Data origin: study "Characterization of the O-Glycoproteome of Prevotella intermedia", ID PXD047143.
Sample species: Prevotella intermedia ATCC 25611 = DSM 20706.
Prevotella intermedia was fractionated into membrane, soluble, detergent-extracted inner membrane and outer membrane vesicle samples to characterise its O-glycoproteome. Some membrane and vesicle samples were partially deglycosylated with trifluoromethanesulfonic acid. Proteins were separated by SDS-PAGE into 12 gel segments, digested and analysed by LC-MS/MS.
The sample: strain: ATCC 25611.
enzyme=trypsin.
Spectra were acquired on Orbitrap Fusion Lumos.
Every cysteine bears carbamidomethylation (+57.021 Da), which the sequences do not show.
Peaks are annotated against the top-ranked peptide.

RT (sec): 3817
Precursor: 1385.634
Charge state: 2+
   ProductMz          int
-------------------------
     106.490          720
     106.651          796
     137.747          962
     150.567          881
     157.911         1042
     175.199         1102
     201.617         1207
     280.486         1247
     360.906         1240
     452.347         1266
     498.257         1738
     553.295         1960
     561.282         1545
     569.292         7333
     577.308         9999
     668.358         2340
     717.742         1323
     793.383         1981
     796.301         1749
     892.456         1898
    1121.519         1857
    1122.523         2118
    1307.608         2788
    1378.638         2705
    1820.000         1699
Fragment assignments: y5 (577.308); y7 (793.383); y8 (892.456); y11 (1121.519); y12 (1307.608); y13 (1378.638); b4 (498.257); b5 (569.292); b6 (668.358); y11 isotope (1122.523)
Proposed sequence: [+42.0106]-IIDNAVMNGYCVAWGGDVSEPGFTR [40%]
Neutral mass: 2769.253 Da